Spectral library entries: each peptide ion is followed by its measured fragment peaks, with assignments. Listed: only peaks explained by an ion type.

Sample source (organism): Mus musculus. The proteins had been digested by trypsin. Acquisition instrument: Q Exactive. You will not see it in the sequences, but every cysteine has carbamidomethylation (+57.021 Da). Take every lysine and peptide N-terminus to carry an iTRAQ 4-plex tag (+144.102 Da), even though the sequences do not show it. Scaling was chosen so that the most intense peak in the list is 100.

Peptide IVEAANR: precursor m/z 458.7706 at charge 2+
659.35 = 100 [y6]
175.12 = 70 [y1]
145.11 = 65 [cleaved tag]
431.24 = 63 [y4]
560.28 = 38 [y5]
272.14 = 32 [y2-NH3]
258.19 = 31 [b1]
486.31 = 23 [b3]
158.09 = 21 [y1-NH3]
557.34 = 20 [b4]
300.15 = 18 [internal VEA]
230.20 = 17 [a1]
229.12 = 14 [internal VE]
343.17 = 14 [y3-NH3]
414.21 = 13 [y4-NH3]
360.20 = 9 [y3]
357.26 = 9 [b2]
642.32 = 9 [y6-NH3]
186.09 = 8 [internal AN]
112.09 = 7 [imm R-NH3]
542.27 = 7 [y5-H2O]
289.16 = 7 [y2]
371.19 = 6 [internal VEAA]
543.25 = 6 [y5-NH3]
257.12 = 6 [internal AAN]
628.37 = 5 [b5]
201.09 = 5 [internal EA]
201.12 = 5 [internal VE-CO]
143.08 = 3 [internal AA]
157.11 = 3 [y1-H2O]
641.34 = 2 [y6-H2O]
Estimated confidence: 99%

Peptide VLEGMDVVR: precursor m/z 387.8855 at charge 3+
488.28 = 100 [y4]
175.12 = 94 [y1]
145.11 = 75 [cleaved tag]
274.19 = 66 [y2]
373.26 = 64 [y3]
244.18 = 50 [b1]
187.11 = 44 [internal DV-CO]
104.05 = 43 [imm M]
543.33 = 41 [b4]
257.16 = 34 [y2-NH3]
216.18 = 25 [a1]
357.26 = 24 [b2]
486.30 = 22 [b3]
215.10 = 19 [internal DV]
158.09 = 18 [y1-NH3]
171.15 = 11 [internal VV-CO]
525.32 = 11 [b4-H2O]
102.06 = 10 [imm E]
471.26 = 7 [y4-NH3]
470.27 = 6 [y4-H2O]
199.14 = 6 [internal VV]
619.32 = 6 [y5]
329.27 = 5 [a2]
458.31 = 5 [a3]
247.07 = 4 [internal MD]
676.34 = 4 [y6]
Estimated confidence: 99%

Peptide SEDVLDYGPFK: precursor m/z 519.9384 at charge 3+
476.21 = 100 [b3]
291.21 = 84 [y1]
136.08 = 82 [imm Y]
575.28 = 79 [b4]
803.39 = 75 [b6]
438.28 = 67 [y2]
535.34 = 54 [y3]
592.36 = 45 [y4]
268.17 = 39 [y3^2]
120.08 = 37 [imm F]
688.36 = 17 [b5]
251.10 = 12 [internal DY-CO]
145.11 = 11 [cleaved tag]
127.09 = 10 [internal GP-CO]
755.42 = 10 [y5]
361.18 = 7 [b2]
229.12 = 7 [internal LD]
155.08 = 6 [internal GP]
547.29 = 5 [a4]
870.45 = 5 [y6]
232.14 = 4 [b1]
296.68 = 4 [y4^2]
785.38 = 3 [b6-H2O]
279.10 = 3 [internal DY]
Estimated confidence: 99%

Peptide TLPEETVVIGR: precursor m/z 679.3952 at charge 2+
999.55 = 100 [y9]
246.16 = 46 [b1]
145.11 = 32 [cleaved tag]
175.12 = 28 [y1]
1112.63 = 22 [y10]
218.16 = 22 [a1]
644.41 = 17 [y6]
773.45 = 15 [y7]
232.14 = 15 [y2]
902.49 = 11 [y8]
356.14 = 10 [internal PEE]
359.24 = 10 [b2]
556.26 = 7 [internal PEETV]
457.19 = 7 [internal PEET]
655.33 = 7 [internal PEETVV]
345.23 = 6 [y3]
331.25 = 6 [a2]
444.29 = 6 [y4]
158.09 = 6 [y1-NH3]
797.42 = 5 [b6-H2O]
981.54 = 4 [y9-H2O]
Estimated confidence: 99%

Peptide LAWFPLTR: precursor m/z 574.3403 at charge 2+
890.49 = 100 [y7]
819.45 = 45 [y6]
145.11 = 41 [cleaved tag]
175.12 = 40 [y1]
486.30 = 39 [y4]
633.37 = 38 [y5]
469.28 = 34 [y4-NH3]
258.19 = 24 [b1]
120.08 = 24 [imm F]
662.38 = 22 [b4]
487.31 = 21 [a3]
515.31 = 21 [b3]
329.23 = 16 [b2]
230.20 = 14 [a1]
159.09 = 13 [imm W]
259.14 = 10 [y2-NH3]
616.34 = 10 [y5-NH3]
211.14 = 9 [internal PL]
158.09 = 9 [y1-NH3]
183.15 = 7 [internal PL-CO]
312.19 = 7 [internal PLT]
258.12 = 6 [internal AW]
276.17 = 5 [y2]
Estimated confidence: 99%

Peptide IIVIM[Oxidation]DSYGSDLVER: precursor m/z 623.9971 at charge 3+
136.08 = 100 [imm Y]
175.12 = 73 [y1]
145.11 = 72 [cleaved tag]
470.35 = 65 [b3]
775.39 = 56 [y7]
938.46 = 37 [y8]
583.43 = 36 [b4]
258.19 = 30 [b1]
516.31 = 27 [y4]
371.28 = 22 [b2]
718.37 = 20 [y6]
102.06 = 18 [imm E]
Estimated confidence: 99%